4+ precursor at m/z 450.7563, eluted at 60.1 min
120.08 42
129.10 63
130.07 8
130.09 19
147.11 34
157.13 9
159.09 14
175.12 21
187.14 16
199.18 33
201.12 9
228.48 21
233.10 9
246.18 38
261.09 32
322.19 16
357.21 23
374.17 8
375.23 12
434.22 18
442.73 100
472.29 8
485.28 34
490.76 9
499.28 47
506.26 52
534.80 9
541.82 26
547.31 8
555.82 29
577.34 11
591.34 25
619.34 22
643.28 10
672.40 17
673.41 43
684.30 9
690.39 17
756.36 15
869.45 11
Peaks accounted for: 147.11 y_1 +K, 246.18 y_2 +V, 375.23 y_3 +E, 506.26 y_4 +M, 619.34 y_5 +L, 690.39 y_6 +A, 485.28 b_4, 442.73 b_7(2+) +QRD, 499.28 b_8(2+) +I, 555.82 b_9(2+) +L, 591.34 b_10(2+) +A, 129.10 y_1-H2O, 130.09 y_1-NH3, 357.21 y_3-H2O, 434.22 b_7-NH3(2+), 490.76 b_8-NH3(2+), 547.31 b_9-NH3(2+), 233.10 int(ME-CO), 261.09 int(ME), 374.17 int(LME)
Best candidate: KLNEQRDILALMEVK - 99%
Formula: C78H138N22O24S
Monoisotopic mass: 1798.9975 Da
Bond coverage: 9 of 14
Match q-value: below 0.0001
Taxon: Homo sapiens
Residues whose order the peaks leave open: K1-E4, Q5-D7

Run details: The sample originates from Homo sapiens. The sample: strain: HEK-293T; material: nuclear extract; extract: mNeonGreen-Trap immunoprecipitation. The proteins were cleaved with trypsin. The measurements used Orbitrap Exploris 480 as the mass spectrometer and HCD for fragmentation.